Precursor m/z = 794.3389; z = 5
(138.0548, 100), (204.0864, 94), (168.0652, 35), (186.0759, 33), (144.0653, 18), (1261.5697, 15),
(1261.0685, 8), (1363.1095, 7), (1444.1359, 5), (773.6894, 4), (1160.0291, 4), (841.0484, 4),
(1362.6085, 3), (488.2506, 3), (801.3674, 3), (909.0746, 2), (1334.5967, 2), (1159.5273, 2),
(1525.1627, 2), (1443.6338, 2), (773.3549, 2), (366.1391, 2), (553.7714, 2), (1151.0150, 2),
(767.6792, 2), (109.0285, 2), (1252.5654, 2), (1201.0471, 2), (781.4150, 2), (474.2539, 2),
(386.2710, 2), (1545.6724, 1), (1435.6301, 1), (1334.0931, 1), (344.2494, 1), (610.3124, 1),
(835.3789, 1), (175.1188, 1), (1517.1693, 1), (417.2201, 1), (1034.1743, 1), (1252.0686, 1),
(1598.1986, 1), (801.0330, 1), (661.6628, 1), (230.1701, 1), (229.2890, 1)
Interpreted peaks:
175.1188 y1+
417.2201 y4+
386.2710 b1+
781.4150 b4+
488.2506 b6++
553.7714 b7++
610.3124 b8++
138.0548 oxonium HexNAc fragment
144.0653 oxonium HexNAc fragment
168.0652 oxonium HexNAc-2H2O
186.0759 oxonium HexNAc-H2O
204.0864 oxonium HexNAc
366.1391 oxonium HexHexNAc
773.3549 Y0+++
841.0484 Y1+++
1159.5273 Y0++
1261.0685 Y1++
1334.0931 Y1+Fuc++
1362.6085 Y2++
1435.6301 Y2+Fuc++
1443.6338 Y3++
230.1701 tag ion
773.6894 Y0+++ iso1
1160.0291 Y0++ iso1
1261.5697 Y1++ iso1
1334.5967 Y1+Fuc++ iso1
1363.1095 Y2++ iso1
1444.1359 Y3++ iso1
Candidate peptides:
- [TMT6plex]-RHEEGHMLN[Glycan:HexNAc5Hex3Fuc1]C[Carbamidomethyl]TC[Carbamidomethyl]FGQGR with an M+2 precursor | 90%
Intensity explained: 92%
Bond coverage: 7 of 16
From protein: Fibronectin (Fn1, P11276)
Protein positions: 534-550
Order taken from the database: H2-E4, G5-H6, N9-F13, G14-G16

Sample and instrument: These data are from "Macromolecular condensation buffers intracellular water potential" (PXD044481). The specimen is from Mus musculus. The sample: material: primary lung fibroblasts; tmt channels: control, hypoosmotic, hyperosmotic, low temperature, high temperature (duplicates) mixed in one run. Protein digestion was performed with trypsin. Instrument = Q Exactive; fragmentation = HCD.